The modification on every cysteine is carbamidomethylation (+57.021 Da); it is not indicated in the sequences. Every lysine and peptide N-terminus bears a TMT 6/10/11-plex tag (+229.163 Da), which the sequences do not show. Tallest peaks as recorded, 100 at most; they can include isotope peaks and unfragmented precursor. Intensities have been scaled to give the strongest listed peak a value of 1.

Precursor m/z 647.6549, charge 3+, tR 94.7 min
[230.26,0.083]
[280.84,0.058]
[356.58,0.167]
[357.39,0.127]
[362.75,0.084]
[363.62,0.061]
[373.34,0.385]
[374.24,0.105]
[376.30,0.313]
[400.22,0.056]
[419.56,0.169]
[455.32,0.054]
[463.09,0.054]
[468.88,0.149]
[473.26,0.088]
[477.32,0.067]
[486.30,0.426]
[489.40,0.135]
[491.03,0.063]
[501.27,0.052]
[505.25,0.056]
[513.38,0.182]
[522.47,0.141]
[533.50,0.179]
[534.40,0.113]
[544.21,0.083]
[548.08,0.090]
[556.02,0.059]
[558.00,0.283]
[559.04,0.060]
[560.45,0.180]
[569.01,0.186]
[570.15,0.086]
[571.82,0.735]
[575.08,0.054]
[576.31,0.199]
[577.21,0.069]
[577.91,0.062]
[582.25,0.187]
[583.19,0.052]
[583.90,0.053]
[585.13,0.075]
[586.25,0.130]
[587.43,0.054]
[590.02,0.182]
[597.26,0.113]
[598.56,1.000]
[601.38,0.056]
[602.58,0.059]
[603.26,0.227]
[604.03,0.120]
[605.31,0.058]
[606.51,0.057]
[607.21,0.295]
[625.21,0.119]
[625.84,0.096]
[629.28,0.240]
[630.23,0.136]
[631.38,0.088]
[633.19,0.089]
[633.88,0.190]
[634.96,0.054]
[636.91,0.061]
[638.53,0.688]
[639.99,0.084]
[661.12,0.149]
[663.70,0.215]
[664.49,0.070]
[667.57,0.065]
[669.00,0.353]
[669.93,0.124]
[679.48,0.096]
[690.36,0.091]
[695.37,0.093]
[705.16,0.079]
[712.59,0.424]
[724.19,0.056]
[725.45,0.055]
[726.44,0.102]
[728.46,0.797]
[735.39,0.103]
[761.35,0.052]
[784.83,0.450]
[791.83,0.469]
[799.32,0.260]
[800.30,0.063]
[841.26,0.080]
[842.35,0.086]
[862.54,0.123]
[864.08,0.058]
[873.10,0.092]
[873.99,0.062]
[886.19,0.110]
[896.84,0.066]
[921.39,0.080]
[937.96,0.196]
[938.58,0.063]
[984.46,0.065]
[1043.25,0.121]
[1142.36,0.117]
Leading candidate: FDS[Phospho]EPSAVALELPTR, possible, 60%; or FDSEPS[Phospho]AVALELPTR, unlikely, 35%
Protein match: Protein SON (SON, P18583)
Protein's organism: Homo sapiens
Neutral mass: 1939.943 Da
Fragment annotation, assuming the first:
373.34,y(3)
486.30,y(4)
728.46,y(6)
799.32,y(7)
400.22,y(7)++
725.45,y(13)++
1043.25,b(7)
522.47,b(7)++
1142.36,b(8)
571.82,b(8)++
607.21,b(9)++
784.83,b(12)++
597.26,y(5)-H2O
690.36,b(4)-H3PO4
473.26,b(7)-H3PO4++
513.38,b(7)-H2O++
598.56,b(9)-H2O++
679.48,b(11)-H3PO4++
374.24,y(3) isotope
800.30,y(7) isotope

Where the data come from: Organism(s): Homo sapiens. Sample conditions: strain: HEK293T; material: cells; extract: phosphopeptide enrichment (Fe-NTA); fraction: 4. Peptides were generated by digestion with trypsin. The mass spectrometer used was Orbitrap Fusion Lumos, with CID as the fragmentation method. Expect fragment mass errors of up to 0.5 m/z.